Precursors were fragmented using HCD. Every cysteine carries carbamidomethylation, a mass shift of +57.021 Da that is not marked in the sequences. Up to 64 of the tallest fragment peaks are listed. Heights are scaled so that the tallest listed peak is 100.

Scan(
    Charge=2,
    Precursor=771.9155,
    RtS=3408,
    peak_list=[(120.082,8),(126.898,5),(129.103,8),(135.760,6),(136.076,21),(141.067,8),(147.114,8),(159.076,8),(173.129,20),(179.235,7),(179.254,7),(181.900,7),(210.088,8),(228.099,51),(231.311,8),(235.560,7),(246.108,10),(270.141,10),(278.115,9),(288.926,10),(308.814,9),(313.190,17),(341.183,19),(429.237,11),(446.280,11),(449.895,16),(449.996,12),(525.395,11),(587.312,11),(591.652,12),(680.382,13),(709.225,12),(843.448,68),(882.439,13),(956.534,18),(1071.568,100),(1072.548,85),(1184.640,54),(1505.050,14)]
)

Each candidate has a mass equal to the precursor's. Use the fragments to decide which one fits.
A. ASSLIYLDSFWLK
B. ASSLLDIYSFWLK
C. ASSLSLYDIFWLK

(B)
Matched b and y ions per candidate: 7 for A, 10 for B and 5 for C.

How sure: secure
Peak labels: {"imm F": 120.082, "y1-H2O": 129.103, "imm Y": 136.076, "b2-H2O": 141.067, "y1": 147.114, "b2": 159.076, "b3-H2O": 228.099, "b3": 246.108, "b4-H2O": 341.183, "SLLD internal": 429.237, "y3": 446.280, "b6": 587.312, "y5": 680.382, "y6": 843.448, "y7": 956.534, "y8": 1071.568, "y9": 1184.640}